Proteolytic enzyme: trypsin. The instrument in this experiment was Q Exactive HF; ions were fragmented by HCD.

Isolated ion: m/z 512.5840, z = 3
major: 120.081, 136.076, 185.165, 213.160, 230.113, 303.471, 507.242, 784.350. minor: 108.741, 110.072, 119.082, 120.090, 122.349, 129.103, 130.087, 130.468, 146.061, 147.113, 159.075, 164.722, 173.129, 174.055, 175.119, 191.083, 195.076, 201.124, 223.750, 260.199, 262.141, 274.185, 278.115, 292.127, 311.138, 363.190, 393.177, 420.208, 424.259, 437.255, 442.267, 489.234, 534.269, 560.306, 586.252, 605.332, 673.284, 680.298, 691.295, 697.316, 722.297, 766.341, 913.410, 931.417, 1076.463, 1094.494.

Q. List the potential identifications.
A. LVTQYFSW[Trp->Kynurenin]SGTDK [strong, 90%]

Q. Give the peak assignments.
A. 120.081 = imm. F, 129.103 = y1-H2O, 130.087 = y1-NH3, 136.076 = imm. Y, 147.113 = y1, 159.075 = int(GT), 173.129 = int(VT-CO), 185.165 = a2, 201.124 = int(VT), 213.160 = b2, 230.113 = int(TQ), 262.141 = y2, 278.115 = int(SW[Trp->Kynurenin]), 311.138 = int(YF), 363.190 = y3, 393.177 = int(TQY), 420.208 = y4, 424.259 = b4-H2O, 442.267 = b4, 489.234 = y5-H2O, 507.242 = y5, 605.332 = b5, 697.316 = y6, 766.341 = y7-H2O, 784.350 = y7, 913.410 = y8-H2O, 931.417 = y8, 1076.463 = y9-H2O

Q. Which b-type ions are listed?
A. b2, b4 and b5.